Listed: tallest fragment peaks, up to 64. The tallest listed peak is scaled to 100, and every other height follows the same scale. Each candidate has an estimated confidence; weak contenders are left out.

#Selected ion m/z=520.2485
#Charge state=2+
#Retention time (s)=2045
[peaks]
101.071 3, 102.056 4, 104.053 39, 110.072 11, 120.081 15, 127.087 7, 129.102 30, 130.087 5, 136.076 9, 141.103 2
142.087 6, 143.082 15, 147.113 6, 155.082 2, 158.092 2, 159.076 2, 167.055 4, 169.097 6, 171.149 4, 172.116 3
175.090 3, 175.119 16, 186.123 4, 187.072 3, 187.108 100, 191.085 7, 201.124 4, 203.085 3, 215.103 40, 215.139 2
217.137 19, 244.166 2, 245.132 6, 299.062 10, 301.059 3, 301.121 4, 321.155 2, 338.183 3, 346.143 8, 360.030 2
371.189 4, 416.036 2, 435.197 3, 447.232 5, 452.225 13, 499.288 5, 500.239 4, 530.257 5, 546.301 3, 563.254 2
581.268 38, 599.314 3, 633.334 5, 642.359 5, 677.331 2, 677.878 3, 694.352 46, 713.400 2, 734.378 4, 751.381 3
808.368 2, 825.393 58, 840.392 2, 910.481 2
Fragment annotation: 175.119 (y1 +R) | 338.183 (y2 +Y) | 452.225 (y3 +N) | 581.268 (y4 +E) | 694.352 (y5 +L) | 825.393 (y6 +M) | 215.103 (b2 +DV) | 346.143 (b3 +M) | 158.092 (y1-17) | 321.155 (y2-17) | 435.197 (y3-17) | 563.254 (y4-18) | 677.331 (y5-17) | 808.368 (y6-17) | 187.108 (a2) | 217.137 (int ML-28) | 245.132 (int ML) | 102.056 (imm E) | 104.053 (imm M) | 136.076 (imm Y)
Possible peptides:
  DVMLENYR (confidence 0.85)
Modified residues: none
Bonds covered: 6 of 7
Residues the ladder does not order: D1-V2

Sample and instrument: The sample material stems from Homo sapiens. The sample: strain: HEK293T; medium: DMEM with 10% fetal calf serum and 2 mM glutamine; method: Q Exactive, HCD, label-free. Digested with trypsin. Ions fragmented via HCD.